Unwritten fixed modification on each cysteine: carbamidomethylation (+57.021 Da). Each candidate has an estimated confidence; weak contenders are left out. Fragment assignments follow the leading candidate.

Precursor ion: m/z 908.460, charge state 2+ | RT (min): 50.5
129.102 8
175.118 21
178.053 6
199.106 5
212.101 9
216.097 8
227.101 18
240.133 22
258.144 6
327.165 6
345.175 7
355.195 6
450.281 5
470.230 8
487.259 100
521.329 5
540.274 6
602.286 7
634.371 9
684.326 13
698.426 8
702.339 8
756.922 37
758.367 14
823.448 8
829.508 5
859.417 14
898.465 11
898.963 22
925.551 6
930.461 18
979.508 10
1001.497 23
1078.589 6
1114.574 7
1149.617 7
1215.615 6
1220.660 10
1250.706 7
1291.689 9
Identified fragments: 175.118 (y1+), 487.259 (y4+), 602.286 (y5+), 758.367 (y7+), 859.417 (y8+), 930.461 (y9+), 1001.497 (y10+), 1114.574 (y11+), 1215.615 (y12+), 258.144 (b2+), 345.175 (b3+), 702.339 (b6+), 470.230 (y4-NH3+), 240.133 (b2-H2O+), 327.165 (b3-H2O+), 684.326 (b6-H2O+), 212.101 (internal PN), 216.097 (internal SQ)
Candidate: [Carbamyl]-TLSQQTLAATGVDPNTR (high, 90%)
Molecular formula: C74H126N24O29; Monoisotopic mass: 1814.9123 Da; Intensity explained: 58%; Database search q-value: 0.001; Protein: Small ribosomal subunit protein uS13 (rpsM, O86773); Residues: 28-44; Species: Streptomyces coelicolor; Observed mass: 1814.905 Da; Order not shown by the fragments: T1-L2, G11-V12, P14-T16

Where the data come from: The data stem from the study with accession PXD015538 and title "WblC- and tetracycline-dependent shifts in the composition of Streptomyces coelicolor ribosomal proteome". Species: Streptomyces coelicolor A3(2). YEME cultures treated with 0.25 µg/ml tetracycline for 2 h; 70S ribosomes purified by sucrose gradient, urea denatured, reduced, alkylated, trypsin digested, C18 cleaned; nanoLC C18 100 min gradient, Q Exactive HCD, label-free quantification in MaxQuant. Experimental condition: strain: A3(2); material: 70S ribosome fraction; genotype: wblC deletion mutant; treatment: tetracycline; dose: 0.25 µg/ml; time: 2 h. The protein sample was treated with trypsin for digestion. The fragmentation method was HCD, and the measurements were made on Q Exactive.